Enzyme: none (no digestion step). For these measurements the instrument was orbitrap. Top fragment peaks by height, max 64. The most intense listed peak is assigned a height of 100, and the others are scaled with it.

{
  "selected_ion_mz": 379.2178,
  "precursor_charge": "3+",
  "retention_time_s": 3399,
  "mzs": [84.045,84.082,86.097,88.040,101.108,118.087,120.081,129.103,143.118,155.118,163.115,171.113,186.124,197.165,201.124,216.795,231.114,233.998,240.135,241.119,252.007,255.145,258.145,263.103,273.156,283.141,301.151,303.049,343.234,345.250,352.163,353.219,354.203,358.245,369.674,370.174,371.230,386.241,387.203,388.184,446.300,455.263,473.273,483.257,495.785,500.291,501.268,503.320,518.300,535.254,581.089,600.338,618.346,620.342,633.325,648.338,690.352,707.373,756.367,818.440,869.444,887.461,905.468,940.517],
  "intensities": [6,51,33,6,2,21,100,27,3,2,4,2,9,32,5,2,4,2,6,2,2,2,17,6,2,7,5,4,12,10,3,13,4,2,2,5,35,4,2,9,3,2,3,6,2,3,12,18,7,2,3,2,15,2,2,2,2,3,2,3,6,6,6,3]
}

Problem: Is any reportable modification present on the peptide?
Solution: No, none.

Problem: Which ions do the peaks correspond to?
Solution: 118.087 [y1]; 446.300 [y4]; 503.320 [y5]; 618.346 [y6]; 371.230 [b3]; 518.300 [b4]; 633.325 [b5]; 690.352 [b6]; 818.440 [b7]; 905.468 [b8]; 600.338 [y6-H2O]; 353.219 [b3-H2O]; 354.203 [b3-NH3]; 500.291 [b4-H2O]; 501.268 [b4-NH3]; 887.461 [b8-H2O]; 343.234 [a3]; 186.124 [internal-GK]; 201.124 [internal-SL]; 240.135 [internal-KE-H2O]; 255.145 [internal-GKS-H2O]; 258.145 [internal-KE]; 263.103 [internal-FD]; 273.156 [internal-GKS]; 301.151 [internal-DGK]; 386.241 [internal-GKSL]; 388.184 [internal-DGKS]; 84.045 [imm. E-H2O]; 84.082 [imm. K-NH3]; 86.097 [imm. L/I]; 88.040 [imm. D]; 101.108 [imm. K]; 120.081 [imm. F]

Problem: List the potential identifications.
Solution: LKEFDGKSLV, probability 98%

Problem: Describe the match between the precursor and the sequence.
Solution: A theoretical m/z of 379.2168 puts the error at +2.7 ppm.

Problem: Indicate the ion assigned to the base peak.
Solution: You are looking at imm. F at m/z 120.081, which corresponds to the immonium ion of phenylalanine.

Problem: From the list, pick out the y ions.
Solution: y1, y4, y5 and y6.